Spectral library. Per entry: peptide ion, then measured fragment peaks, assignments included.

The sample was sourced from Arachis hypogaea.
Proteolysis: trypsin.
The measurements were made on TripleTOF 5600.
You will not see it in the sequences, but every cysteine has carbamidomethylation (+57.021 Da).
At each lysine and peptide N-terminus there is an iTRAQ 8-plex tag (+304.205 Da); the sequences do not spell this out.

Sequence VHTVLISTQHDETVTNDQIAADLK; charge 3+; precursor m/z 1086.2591
> 110.070 <56> imm(H)
> 143.103 <63>
> 145.108 <33>
> 147.105 <36>
> 149.115 <20>
> 201.173 <20>
> 201.186 <64>
> 203.182 <33>
> 205.192 <29>
> 219.188 <30>
> 221.191 <24>
> 223.200 <26>
> 239.121 <23>
> 253.091 <20> HD internal
> 304.223 <20>
> 305.219 <26>
> 306.215 <18>
> 323.155 <14>
> 358.138 <16>
> 362.217 <20>
> 364.120 <17>
> 365.211 <14>
> 376.280 <26> a1
> 404.272 <63>
> 404.289 <50>
> 418.288 <17>
> 420.228 <20>
> 426.217 <16>
> 427.771 <13> b5++
> 451.311 <70> y1
> 452.269 <13>
> 461.309 <17>
> 472.218 <13>
> 492.207 <14>
> 513.345 <37> a2
> 523.280 <13>
> 536.318 <15>
> 541.344 <20> b2
> 564.390 <100>
> 564.413 <33> y2
> 565.250 <15>
> 569.224 <20>
> 598.360 <20>
> 618.384 <39>
> 622.371 <16>
> 642.369 <23>
> 642.400 <27> b3
> 665.294 <16>
> 679.424 <16> y3
> 682.311 <14>
> 702.396 <14> b10-NH3++
> 716.430 <18>
> 731.449 <23>
> 741.430 <20>
> 741.459 <36> b4
> 750.468 <40> y4
> 769.416 <21>
> 821.488 <68> y5
> 828.380 <13>
> 832.945 <20> b12++
> 854.510 <13>
> 854.555 <79> b5
> 861.474 <13> y13++
> 883.974 <14>
> 884.426 <16>
> 891.491 <14>
> 924.001 <17> b14-H2O++
> 933.003 <16> b14++
> 934.583 <20> y6
> 967.637 <88> b6
> 983.549 <20> b15++
> 1036.630 <17> b7-H2O
> 1046.648 <17>
> 1063.632 <20>
> 1072.541 <18>
> 1080.553 <21>
> 1098.062 <16> b17++
> 1132.598 <13>
> 1162.611 <24>
> 1186.624 <16>
> 1218.607 <13>
> 1261.631 <16>
> 1265.771 <16> b9-H2O
> 1283.739 <27> b9
> 1291.708 <39> y9
> 1316.668 <14>
> 1375.763 <20> y10-NH3
> 1392.753 <27> y10
> 1392.828 <23>
> 1535.878 <30> b11
> 1747.925 <40> b13-H2O
> 2153.307 <17>
> 2306.176 <28> b18-NH3
Confidence: 99%

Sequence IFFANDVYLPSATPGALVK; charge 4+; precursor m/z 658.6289
> 127.087 <4> PG-CO internal
> 129.102 <3>
> 136.075 <49> imm(Y)
> 139.086 <3>
> 141.097 <10>
> 143.102 <14>
> 145.103 <15>
> 147.109 <11>
> 155.081 <22> PG internal
> 157.096 <12> PS-CO internal
> 159.075 <3> SA internal
> 161.110 <3>
> 163.110 <3>
> 167.081 <21> PS-H2O internal
> 185.092 <17> PS internal
> 185.166 <4>
> 186.089 <4> AN internal
> 187.107 <4>
> 191.116 <3> FA-CO internal
> 198.125 <5>
> 201.182 <30>
> 202.083 <3> ND-CO internal
> 203.184 <10>
> 210.124 <3>
> 215.120 <5>
> 219.111 <3> FA internal
> 219.193 <22>
> 221.195 <6>
> 226.119 <39> PGA internal
> 230.078 <10> ND internal
> 233.133 <4>
> 235.146 <3>
> 238.119 <27> PSA-H2O internal
> 242.115 <4> SAT-H2O internal
> 249.160 <7>
> 256.130 <22> PSA internal
> 260.126 <3> SAT internal
> 267.149 <7>
> 295.141 <5>
> 301.113 <8> AND internal
> 304.226 <5>
> 305.212 <22> intact tag
> 311.210 <13>
> 312.151 <4>
> 313.148 <4>
> 313.164 <3>
> 327.169 <3>
> 329.184 <6>
> 332.202 <3>
> 339.168 <18>
> 339.204 <15> PGAL internal
> 357.178 <17> PSAT internal
> 390.299 <11> a1
> 410.270 <3>
> 417.293 <6>
> 418.296 <100> b1
> 431.155 <3>
> 438.274 <5> PGALV internal
> 448.186 <7> FAND internal
> 450.315 <4>
> 451.318 <84> y1
> 493.240 <2>
> 537.372 <15> a2
> 550.386 <51> y2
> 551.371 <3>
> 564.275 <5>
> 565.363 <78> b2
> 571.334 <3>
> 582.287 <6>
> 595.249 <5>
> 663.471 <13> y3
> 670.404 <3> y11-H2O++
> 677.364 <3>
> 684.437 <12> a3
> 684.461 <3>
> 695.366 <4>
> 712.433 <42> b3
> 734.504 <4> y4
> 783.474 <18> b4
> 784.459 <6>
> 784.492 <3>
> 791.529 <11> y5
> 888.576 <8>
> 888.586 <42> y6
> 897.508 <6> b5
> 995.524 <3> b6-NH3
> 1011.517 <2>
> 1012.536 <10>
> 1012.541 <92> b6
> 1013.511 <6>
> 1013.573 <8>
> 1094.596 <3> b7-NH3
> 1111.613 <38> b7
> 1111.662 <9>
> 1112.649 <4>
> 1244.738 <5> y10
> 1274.681 <21> b8
> 1387.717 <3>
> 1387.763 <5> b9
> 1387.795 <3>
Confidence: 99%

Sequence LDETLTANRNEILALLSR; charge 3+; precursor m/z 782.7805
> 112.084 <2>
> 130.061 <2>
> 136.074 <2>
> 141.095 <3>
> 143.102 <6>
> 145.098 <6>
> 147.107 <3>
> 158.092 <4> y1-NH3
> 163.111 <5>
> 165.116 <2>
> 175.118 <14> y1
> 185.129 <2>
> 201.123 <2>
> 201.181 <15>
> 203.184 <4>
> 215.139 <3>
> 219.192 <8>
> 221.192 <2>
> 227.173 <2>
> 229.114 <2>
> 245.076 <3>
> 245.123 <7> y2-NH3
> 254.122 <2>
> 262.149 <4> y2
> 298.210 <3> ILA internal
> 304.227 <3>
> 305.209 <5> intact tag
> 328.113 <2> DET-H2O internal
> 346.124 <2> DET internal
> 358.209 <4> y3-NH3
> 375.233 <6> y3
> 418.295 <13> b1
> 420.239 <2>
> 441.201 <3>
> 451.324 <2>
> 488.312 <4> y4
> 488.333 <2>
> 533.321 <17> b2
> 559.359 <8> y5
> 662.343 <3>
> 662.364 <5> b3
> 672.437 <6> y6
> 672.459 <3>
> 745.411 <2> b4-H2O
> 763.410 <5> b4
> 763.428 <4>
> 767.414 <3>
> 785.532 <7> y7
> 786.517 <2>
> 837.936 <3> b12++
> 876.472 <2>
> 876.503 <3> b5
> 898.398 <5>
> 898.439 <2>
> 907.508 <11> y16++
> 907.533 <5>
> 908.490 <2>
> 914.538 <2>
> 914.565 <3> y8
> 930.014 <6> b14++
> 930.501 <4>
> 965.056 <2>
> 986.548 <3> b15++
> 1011.486 <4>
> 1011.510 <2>
> 1011.540 <2>
> 1011.597 <2>
> 1022.596 <3>
> 1028.601 <6> y9
> 1028.647 <2>
> 1029.621 <3>
> 1064.574 <6>
> 1064.597 <3>
> 1064.611 <3>
> 1093.615 <5>
> 1101.629 <3>
> 1102.666 <2>
> 1104.115 <3>
> 1281.716 <3> y11-NH3
> 1281.745 <3>
> 1352.760 <2> y12-NH3
> 1453.800 <3> y13-NH3
> 1470.829 <3> y13
> 1561.809 <10> b11
> 1675.906 <3>
> 1684.921 <4>
> 1684.985 <7> y15
> 1787.985 <6> b13
> 1796.002 <4> y16-H2O
> 1796.972 <2> y16-NH3
> 1929.032 <20> y17
> 1973.124 <2>
> 1998.080 <2>
> 2042.131 <47>
> 2170.199 <2>
> 2187.202 <4>
> 2201.172 <5>
> 2204.227 <12>
> 2328.331 <7>
> 2346.323 <100> precursor
Confidence: 99%

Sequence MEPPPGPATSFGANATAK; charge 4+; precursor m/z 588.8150
> 110.070 <19>
> 136.076 <21>
> 138.035 <9>
> 139.086 <8>
> 141.090 <9>
> 141.102 <11>
> 143.100 <18>
> 145.102 <20>
> 147.107 <10>
> 155.081 <15>
> 160.089 <8>
> 163.108 <13>
> 175.119 <10>
> 201.182 <52>
> 203.183 <22>
> 215.121 <9>
> 219.192 <29>
> 221.193 <9>
> 232.138 <8>
> 233.131 <8>
> 243.117 <9>
> 252.133 <24> PPG internal
> 304.219 <4>
> 305.200 <8>
> 305.206 <10>
> 305.215 <23>
> 323.231 <7>
> 331.679 <4>
> 335.172 <4>
> 349.187 <14> PPPG internal
> 362.227 <4>
> 374.224 <5>
> 376.245 <6>
> 404.283 <4>
> 406.202 <7>
> 408.251 <8> a1
> 408.272 <5>
> 418.286 <6>
> 419.270 <6>
> 420.238 <9>
> 433.283 <4>
> 434.259 <4>
> 436.245 <37> b1
> 436.264 <15>
> 451.314 <50> y1
> 451.340 <6>
> 487.314 <6>
> 499.283 <4>
> 503.271 <5>
> 517.270 <5> PPPGPA internal
> 518.288 <5>
> 522.350 <32> y2
> 534.301 <4>
> 535.295 <6>
> 537.287 <13>
> 537.309 <11> a2
> 544.244 <4>
> 547.271 <4>
> 547.321 <11>
> 564.284 <5>
> 565.293 <100> b2
> 566.277 <8>
> 567.286 <10>
> 572.284 <4>
> 577.341 <4>
> 583.271 <4>
> 599.297 <4>
> 600.321 <6>
> 619.340 <5>
> 623.377 <5>
> 623.399 <18> y3
> 625.309 <4>
> 630.331 <6>
> 652.368 <5>
> 662.313 <4>
> 662.332 <12>
> 662.352 <13> b3
> 670.339 <4>
> 676.404 <5>
> 694.447 <4> y4
> 705.360 <4>
> 707.394 <5>
> 729.365 <4>
> 759.419 <4>
> 762.412 <5>
> 765.440 <4>
> 766.388 <5>
> 786.373 <4>
> 805.414 <4>
> 852.453 <4>
> 895.480 <4> b6-H2O
> 900.415 <4>
> 909.483 <4>
> 913.471 <14> b6
> 1081.578 <4> b8
> 1175.714 <5>
> 1178.685 <5>
> 1182.619 <4> b9
> 1233.637 <4>
> 1454.734 <4>
Confidence: 99%